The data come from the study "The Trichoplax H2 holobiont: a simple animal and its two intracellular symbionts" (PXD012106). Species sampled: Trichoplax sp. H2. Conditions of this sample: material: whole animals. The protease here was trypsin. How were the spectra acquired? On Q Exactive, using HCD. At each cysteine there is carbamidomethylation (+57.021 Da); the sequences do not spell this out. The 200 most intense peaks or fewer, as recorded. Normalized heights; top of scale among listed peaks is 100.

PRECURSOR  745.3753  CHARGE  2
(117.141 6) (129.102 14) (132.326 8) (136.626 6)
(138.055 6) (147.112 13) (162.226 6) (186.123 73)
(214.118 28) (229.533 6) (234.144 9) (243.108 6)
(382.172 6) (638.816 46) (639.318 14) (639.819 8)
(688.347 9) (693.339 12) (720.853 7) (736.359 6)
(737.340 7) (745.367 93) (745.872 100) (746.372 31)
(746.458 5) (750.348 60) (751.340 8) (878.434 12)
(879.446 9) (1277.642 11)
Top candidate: NVGGANVKPCTSASK
Match confidence: strong
Theoretical neutral mass: 1488.7355 Da
Protein: protein-tyrosine-phosphatase (TRIADDRAFT_64201, B3S630)
Precursor neutral mass: 1488.736 Da
Order not shown by the fragments: G3-V7, P9-A13
Fragment ions:
186.123  a2
750.348  y7
638.816  y13^2
214.118  b2
129.102  y1-18
639.318  y13^2 iso1
147.112  y1
878.434  y8
234.144  y2
688.347  y14^2
639.819  y13^2 iso2
736.359  parent-18^2
243.108  internal GAN
382.172  b5-17